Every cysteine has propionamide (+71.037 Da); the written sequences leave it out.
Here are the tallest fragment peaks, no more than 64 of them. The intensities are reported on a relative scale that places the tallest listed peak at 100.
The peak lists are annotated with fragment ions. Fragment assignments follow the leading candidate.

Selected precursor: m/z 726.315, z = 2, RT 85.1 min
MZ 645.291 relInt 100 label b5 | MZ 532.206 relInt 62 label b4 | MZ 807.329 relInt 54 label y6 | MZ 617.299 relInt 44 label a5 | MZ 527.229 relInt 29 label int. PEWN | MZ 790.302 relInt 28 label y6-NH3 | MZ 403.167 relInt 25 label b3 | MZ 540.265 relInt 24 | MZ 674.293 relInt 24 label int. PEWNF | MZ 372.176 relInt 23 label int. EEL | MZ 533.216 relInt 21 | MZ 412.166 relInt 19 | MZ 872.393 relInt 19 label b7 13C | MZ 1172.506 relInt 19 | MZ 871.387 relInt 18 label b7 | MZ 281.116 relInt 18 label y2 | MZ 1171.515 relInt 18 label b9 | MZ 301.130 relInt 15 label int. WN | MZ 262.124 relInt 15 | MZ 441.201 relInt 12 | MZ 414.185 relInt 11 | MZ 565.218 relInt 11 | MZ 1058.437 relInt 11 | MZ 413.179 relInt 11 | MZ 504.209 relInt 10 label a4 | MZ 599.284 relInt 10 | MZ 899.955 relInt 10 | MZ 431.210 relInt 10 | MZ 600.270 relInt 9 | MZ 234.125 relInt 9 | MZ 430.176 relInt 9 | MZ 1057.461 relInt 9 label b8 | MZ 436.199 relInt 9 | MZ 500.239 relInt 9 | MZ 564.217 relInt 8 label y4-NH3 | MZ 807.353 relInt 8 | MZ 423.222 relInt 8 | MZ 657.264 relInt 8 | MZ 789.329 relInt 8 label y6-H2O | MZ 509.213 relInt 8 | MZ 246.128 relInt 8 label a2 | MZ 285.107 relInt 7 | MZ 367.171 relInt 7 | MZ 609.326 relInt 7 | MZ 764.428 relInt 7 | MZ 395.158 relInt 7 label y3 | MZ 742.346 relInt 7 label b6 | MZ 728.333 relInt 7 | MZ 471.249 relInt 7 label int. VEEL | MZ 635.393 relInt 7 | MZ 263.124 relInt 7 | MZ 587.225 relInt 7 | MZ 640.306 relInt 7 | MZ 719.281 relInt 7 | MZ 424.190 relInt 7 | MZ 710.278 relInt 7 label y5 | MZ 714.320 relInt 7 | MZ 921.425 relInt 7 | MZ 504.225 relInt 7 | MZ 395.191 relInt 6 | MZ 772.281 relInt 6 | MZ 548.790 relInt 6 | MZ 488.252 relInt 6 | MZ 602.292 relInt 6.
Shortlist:
  CVEELPEWNFD, probability 0.99
Calculated mass: 1450.6075 Da; Explained intensity: 58%; Cleavages seen: 7 of 10; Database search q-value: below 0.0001; Taxon: Homo sapiens; Neutral mass: 1450.615 Da; Order not shown by the fragments: C1-E3, F10-D11

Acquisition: Biological source: Homo sapiens. Conditions of this sample: material: cerebral cortex; clinical group: chronic traumatic encephalopathy; extract: sarkosyl-insoluble fraction. Digestion was done with trypsin. The data come from timsTOF Pro.